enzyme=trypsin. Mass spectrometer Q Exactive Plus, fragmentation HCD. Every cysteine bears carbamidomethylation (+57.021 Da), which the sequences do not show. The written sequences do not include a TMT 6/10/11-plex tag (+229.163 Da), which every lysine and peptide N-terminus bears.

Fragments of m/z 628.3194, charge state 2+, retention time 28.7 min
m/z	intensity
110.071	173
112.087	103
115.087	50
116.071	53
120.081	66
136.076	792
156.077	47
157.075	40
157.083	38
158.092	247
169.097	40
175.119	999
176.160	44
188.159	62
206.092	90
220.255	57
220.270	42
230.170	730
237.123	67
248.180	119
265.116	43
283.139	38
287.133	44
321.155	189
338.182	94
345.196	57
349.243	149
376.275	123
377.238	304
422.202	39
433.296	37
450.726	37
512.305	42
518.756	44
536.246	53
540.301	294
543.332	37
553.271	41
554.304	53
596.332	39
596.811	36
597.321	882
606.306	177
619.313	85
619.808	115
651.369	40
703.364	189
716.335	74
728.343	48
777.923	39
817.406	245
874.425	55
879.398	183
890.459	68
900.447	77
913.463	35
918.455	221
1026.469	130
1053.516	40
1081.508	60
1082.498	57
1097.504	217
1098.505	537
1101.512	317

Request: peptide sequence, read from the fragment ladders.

For the precursor at m/z 628.3194 in charge state 2+, the neutral mass is 1254.624 Da.

Beginning at water plus a proton (19.018), read the y ions from the C-terminus:
y1 175.119: +156.101 = R
y2 338.182: +163.063 = Y
y4 553.271: +215.089 = a gap (could be N + T, or Q + S, in either order)
y5 716.335: +163.064 = Y
y6 879.398: +163.063 = Y
Interval from the last y ion to the full peptide (MH+): 376.23 = F with the terminal +229.16

The b ladder begins at 1.007 (a proton) and is read from the N-terminus:
b1 377.238: +376.231 = F with the terminal +229.16
b2 540.301: +163.063 = Y
b3 703.364: +163.063 = Y
b4 817.406: +114.042 = N
b5 918.455: +101.049 = T
b6 1081.508: +163.053 = Y
Beyond the last b ion, up to the whole peptide (MH+, less water): 156.11 = R

Answer: the peptide is FYYNTYR, with calculated mass 1254.624 Da.

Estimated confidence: near certain, 99%
Peak assignments: imm. R-NH3 at 112.087, imm. F at 120.081, imm. Y at 136.076, y1-NH3 at 158.092, y1 at 175.119, cleaved tag at 230.170, int(TY-CO) at 237.123, int(TY) at 265.116, y2-NH3 at 321.155, y2 at 338.182, a1 at 349.243, b1 at 377.238, y3-NH3 at 422.202, a2 at 512.305, y4-NH3 at 536.246, b2 at 540.301, y4 at 553.271, precursor-H2O++ at 619.313, precursor-NH3++ at 619.808, b3 at 703.364, y5 at 716.335, b4 at 817.406, y6 at 879.398, a5 at 890.459, b5-H2O at 900.447, b5 at 918.455, a6 at 1053.516, b6 at 1081.508